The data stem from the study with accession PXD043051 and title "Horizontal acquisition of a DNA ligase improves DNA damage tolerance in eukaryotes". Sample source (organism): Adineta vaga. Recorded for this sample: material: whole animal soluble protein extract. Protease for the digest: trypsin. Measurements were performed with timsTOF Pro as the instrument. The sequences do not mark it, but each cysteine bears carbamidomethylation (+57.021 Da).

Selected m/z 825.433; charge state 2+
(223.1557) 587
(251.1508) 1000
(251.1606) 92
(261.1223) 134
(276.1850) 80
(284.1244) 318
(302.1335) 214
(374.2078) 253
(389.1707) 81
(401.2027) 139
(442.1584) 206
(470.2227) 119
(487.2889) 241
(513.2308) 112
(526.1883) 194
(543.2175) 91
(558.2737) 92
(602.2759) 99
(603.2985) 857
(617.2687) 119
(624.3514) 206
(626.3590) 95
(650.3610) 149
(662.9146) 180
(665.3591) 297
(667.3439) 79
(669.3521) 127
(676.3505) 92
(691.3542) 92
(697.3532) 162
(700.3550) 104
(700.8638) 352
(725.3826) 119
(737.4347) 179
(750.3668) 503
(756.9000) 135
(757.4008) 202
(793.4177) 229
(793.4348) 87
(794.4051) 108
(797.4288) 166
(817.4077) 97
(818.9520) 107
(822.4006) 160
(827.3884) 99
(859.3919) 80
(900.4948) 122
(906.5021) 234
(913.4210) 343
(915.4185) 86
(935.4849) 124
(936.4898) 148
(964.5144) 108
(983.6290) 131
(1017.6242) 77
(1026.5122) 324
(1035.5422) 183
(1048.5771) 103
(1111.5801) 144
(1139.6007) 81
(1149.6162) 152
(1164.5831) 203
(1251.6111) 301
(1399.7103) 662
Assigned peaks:
603.2985 y5
750.3668 y6
913.4210 y7
1026.5122 y8
1139.6007 y9
1399.7103 y11
700.3550 y11^2
756.9000 y12^2
251.1508 b2
624.3514 b5
737.4347 b6
900.4948 b7
691.3542 y11-H2O^2
223.1557 a2
261.1223 int PY
374.2078 int LPY
487.2889 int LPYI
757.4008 y12^2 iso1
Suggested sequence: HLPYILYFPETEK
Reliability: 0.70
Close rivals: HIPYILYFPETEK (prob. 0.30)
Leucine and isoleucine cannot be told apart here.
Neutral mass: 1648.851 Da